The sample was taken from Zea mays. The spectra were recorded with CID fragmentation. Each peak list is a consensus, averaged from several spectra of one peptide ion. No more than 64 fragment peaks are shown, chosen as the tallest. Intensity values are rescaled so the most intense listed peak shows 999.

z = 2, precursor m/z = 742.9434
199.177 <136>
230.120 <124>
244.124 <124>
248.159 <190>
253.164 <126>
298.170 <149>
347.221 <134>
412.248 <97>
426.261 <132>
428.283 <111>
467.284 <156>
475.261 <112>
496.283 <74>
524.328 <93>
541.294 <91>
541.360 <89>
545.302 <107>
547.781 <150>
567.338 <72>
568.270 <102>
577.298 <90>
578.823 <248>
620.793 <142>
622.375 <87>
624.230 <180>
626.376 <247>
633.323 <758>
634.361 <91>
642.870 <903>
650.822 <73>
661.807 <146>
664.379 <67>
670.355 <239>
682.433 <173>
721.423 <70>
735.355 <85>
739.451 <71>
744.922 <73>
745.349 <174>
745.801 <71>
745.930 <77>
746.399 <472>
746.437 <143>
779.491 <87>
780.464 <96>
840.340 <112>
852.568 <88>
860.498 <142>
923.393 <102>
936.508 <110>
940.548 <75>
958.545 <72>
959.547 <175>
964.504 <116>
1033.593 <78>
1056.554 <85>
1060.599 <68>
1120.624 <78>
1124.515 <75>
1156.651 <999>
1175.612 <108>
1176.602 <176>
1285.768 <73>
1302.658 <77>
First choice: SIKPTVLIGTSGVGR (99%)
Modified residues: none
Chemical formula: C65H117N19O20
Bond coverage: 8 of 14
Species: Zea mays
Order taken from the database: S1-I2, G9-T10, S11-R15
Identified fragments:
475.261	y5
633.323	y7
746.399	y8
958.545	y10
1156.651	y12
578.823	y12++
642.870	y13++
426.261	b4
626.376	b6
739.451	b7
940.548	y10-H2O
634.361	y13-NH3++
244.124	internal-SGV
298.170	internal-PTV
524.328	internal-PTVLI